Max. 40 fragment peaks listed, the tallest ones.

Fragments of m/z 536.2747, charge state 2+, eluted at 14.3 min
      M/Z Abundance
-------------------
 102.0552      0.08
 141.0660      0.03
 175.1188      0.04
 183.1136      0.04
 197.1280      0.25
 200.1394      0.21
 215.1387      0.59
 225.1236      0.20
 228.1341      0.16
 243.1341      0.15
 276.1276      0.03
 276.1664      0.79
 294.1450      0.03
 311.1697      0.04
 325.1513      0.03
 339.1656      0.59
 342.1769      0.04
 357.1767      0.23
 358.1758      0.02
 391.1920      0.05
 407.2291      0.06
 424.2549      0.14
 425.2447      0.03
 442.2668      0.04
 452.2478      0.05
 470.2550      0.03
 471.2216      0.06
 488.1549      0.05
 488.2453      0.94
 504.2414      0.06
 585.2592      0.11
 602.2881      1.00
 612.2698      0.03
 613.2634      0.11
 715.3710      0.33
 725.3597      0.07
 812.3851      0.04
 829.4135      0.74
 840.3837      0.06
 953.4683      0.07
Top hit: ELNINPDTR
How sure: 99%
Modified residues: none | Formula: C44H74N14O17 | Mass error: -0.7 ppm | Intensity explained: 85% | Bonds covered: 7 of 8 | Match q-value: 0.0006 | Measured neutral mass: 1070.535 Da
Fragment matches: 602.2881 (y5), 488.2453 (y4), 276.1664 (y2), 829.4135 (y7), 339.1656 (b3-H2O), 215.1387 (a2), 715.3710 (y6), 357.1767 (b3), 200.1394 (int LN-CO), 225.1236 (b2-H2O), 228.1341 (int LN), 243.1341 (b2), 585.2592 (y5-NH3), 102.0552 (a1), 471.2216 (y4-NH3), 452.2478 (b4-H2O), 391.1920 (y3), 342.1769 (int NIN), 812.3851 (y7-NH3), 442.2668 (a4), 175.1188 (y1), 470.2550 (b4)

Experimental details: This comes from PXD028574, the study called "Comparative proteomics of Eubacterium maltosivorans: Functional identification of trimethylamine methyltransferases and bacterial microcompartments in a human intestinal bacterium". Organism of origin: Eubacterium maltosivorans. Conditions of this sample: material: cells; medium: basal medium with 2.5 g/L peptone and 2.5 g/L yeast extract; treatment: carnitine; dose: 20 mM; time: late exponential phase. Digestion of the proteins employed trypsin. Recorded with HCD fragmentation (instrument: Orbitrap Exploris 480).